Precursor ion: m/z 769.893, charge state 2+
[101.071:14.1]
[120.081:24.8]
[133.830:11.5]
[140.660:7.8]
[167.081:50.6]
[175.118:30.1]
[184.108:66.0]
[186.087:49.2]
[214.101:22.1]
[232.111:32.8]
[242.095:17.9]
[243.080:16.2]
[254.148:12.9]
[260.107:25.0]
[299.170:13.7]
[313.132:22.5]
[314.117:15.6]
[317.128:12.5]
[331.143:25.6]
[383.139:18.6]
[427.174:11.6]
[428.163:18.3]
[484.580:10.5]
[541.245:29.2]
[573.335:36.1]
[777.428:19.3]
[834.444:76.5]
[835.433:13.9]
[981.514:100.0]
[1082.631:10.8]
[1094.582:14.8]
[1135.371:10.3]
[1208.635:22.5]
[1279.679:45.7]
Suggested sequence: QMANLFGGFPTSLR (prob. 99%)
Elemental formula: C69H107N19O19S
Calculated mass: 1537.7711 Da
Intensity explained: 73%
Bonds covered: 7 of 13
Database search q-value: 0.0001
From protein: Hsp20/alpha crystallin family protein (ibpA1, Q0KBR3)
Organism: Cupriavidus necator
Order not fixed by the main ion series: Q1-M2, N4-L5, G8-F9, P10-L13
Assigned peaks:
| m/z | ion |
|---|---|
| 101.071 | a1 |
| 120.081 | imm. F |
| 175.118 | y1 |
| 186.087 | int. AN |
| 232.111 | a2 |
| 242.095 | b2-H2O |
| 243.080 | b2-NH3 |
| 260.107 | b2 |
| 299.170 | int. ANL |
| 313.132 | b3-H2O |
| 314.117 | b3-NH3 |
| 317.128 | int. MAN |
| 331.143 | b3 |
| 427.174 | b4-H2O |
| 428.163 | b4-NH3 |
| 541.245 | b5-NH3 |
| 573.335 | y5 |
| 777.428 | y7 |
| 834.444 | y8 |
| 981.514 | y9 |
| 1208.635 | y11 |
| 1279.679 | y12 |

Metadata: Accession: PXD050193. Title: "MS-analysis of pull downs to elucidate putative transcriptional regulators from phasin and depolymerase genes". The sample was prepared from Cupriavidus necator H16. The sample: strain: Re2058/pCB113 (derived from H16); material: promoter pull-down eluate from crude protein extract; medium: mineral salts medium with canola oil and urea; treatment: promoter DNA pull-down. The digest was prepared with trypsin. Instrument of acquisition: Q Exactive HF. Fragment peaks have been charge-reduced to 1+ wherever their charge could be determined.